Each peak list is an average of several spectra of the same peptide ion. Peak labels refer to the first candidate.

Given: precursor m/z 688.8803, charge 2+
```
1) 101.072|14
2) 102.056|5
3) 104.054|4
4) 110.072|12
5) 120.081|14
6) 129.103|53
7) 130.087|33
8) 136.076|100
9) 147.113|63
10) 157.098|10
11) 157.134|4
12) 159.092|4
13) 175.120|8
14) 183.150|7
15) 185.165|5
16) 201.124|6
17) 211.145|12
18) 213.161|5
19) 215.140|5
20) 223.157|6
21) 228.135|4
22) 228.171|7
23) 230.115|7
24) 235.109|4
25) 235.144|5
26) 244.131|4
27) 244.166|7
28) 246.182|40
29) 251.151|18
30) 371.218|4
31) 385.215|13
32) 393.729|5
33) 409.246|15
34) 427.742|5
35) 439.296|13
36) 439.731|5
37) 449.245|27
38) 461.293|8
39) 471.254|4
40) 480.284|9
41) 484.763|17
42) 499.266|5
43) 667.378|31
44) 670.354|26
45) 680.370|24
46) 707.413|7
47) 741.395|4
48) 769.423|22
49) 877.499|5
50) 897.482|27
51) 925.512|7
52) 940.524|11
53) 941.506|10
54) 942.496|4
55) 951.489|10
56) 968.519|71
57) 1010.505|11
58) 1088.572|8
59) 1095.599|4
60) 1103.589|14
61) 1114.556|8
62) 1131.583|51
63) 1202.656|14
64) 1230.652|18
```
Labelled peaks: 147.11 = y(1) +K | 246.18 = y(2) +V | 409.25 = y(3) +Y | 480.28 = y(4) +A | 707.41 = y(6) +VQ | 951.49 = y(8) +ED | 157.10 = b(1) +[Carbamyl]-I | 670.35 = b(5) | 769.42 = b(6) +V | 385.22 = b(6)^2 | 897.48 = b(7) +Q | 449.25 = b(7)^2 | 968.52 = b(8) +A | 484.76 = b(8)^2 | 1131.58 = b(9) +Y | 1230.65 = b(10) +V | 130.09 = y(1)-NH3 | 228.17 = y(2)-H2O | 1202.66 = y(10)-H2O | 1114.56 = b(9)-NH3 | 129.10 = a(1) | 940.52 = a(8) | 1103.59 = a(9) | 680.37 = parent-NH3^2 | 228.14 = int. VQ | 235.11 = int. AY | 101.07 = Imm-Q | 102.06 = Imm-E | 136.08 = Imm-Y
Proposed sequence: [Carbamyl]-ILREDVQAYVK
Est. probability: 99%
Alternative assignments: none in contention
Modifications: carbamylation on the N-terminus | Calculated mass: 1375.7460 Da | Explained intensity: 73% | Cleavages seen: 8 of 10 | Protein match: Dihydrolipoyllysine-residue acetyltransferase component of pyruvate dehydrogenase complex (aceF, P06959) | Protein's organism: Escherichia coli | Order taken from the database: L2-R3, E4-D5

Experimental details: The material is from Escherichia coli. Fragmented by HCD.